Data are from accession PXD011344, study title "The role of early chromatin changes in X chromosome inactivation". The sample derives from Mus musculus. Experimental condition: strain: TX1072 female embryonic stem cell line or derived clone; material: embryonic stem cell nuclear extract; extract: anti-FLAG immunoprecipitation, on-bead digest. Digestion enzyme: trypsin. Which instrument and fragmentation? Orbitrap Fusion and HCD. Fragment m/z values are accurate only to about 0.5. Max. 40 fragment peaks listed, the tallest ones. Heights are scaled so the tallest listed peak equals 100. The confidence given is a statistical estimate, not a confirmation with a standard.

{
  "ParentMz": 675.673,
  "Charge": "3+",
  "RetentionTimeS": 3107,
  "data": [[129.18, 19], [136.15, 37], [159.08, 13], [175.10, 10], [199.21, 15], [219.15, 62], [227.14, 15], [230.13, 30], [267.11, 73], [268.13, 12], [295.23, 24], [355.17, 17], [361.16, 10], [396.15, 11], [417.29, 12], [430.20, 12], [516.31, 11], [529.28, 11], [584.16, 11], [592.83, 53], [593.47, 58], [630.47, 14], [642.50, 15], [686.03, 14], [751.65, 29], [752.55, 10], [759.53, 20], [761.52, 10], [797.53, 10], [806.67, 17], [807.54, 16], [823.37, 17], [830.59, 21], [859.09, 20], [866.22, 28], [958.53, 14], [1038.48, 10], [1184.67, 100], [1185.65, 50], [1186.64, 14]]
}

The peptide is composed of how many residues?
The peptide has 17 residues.

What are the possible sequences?
#1 YMTQMSVPEQAELEKLK (near certain)

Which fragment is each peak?
129.18 is y1-H2O, 136.15 is imm Y, 267.11 is a2, 295.23 is b2, 396.15 is b3, 592.83 is y10²⁺, 630.47 is y5, 642.50 is y11²⁺, 686.03 is y12²⁺, 751.65 is y13²⁺, 759.53 is y6, 806.67 is y14-H2O²⁺, 823.37 is b7-H2O, 830.59 is y7, 866.22 is y15²⁺, 958.53 is y8, 1184.67 is y10, 1185.65 is y10 13C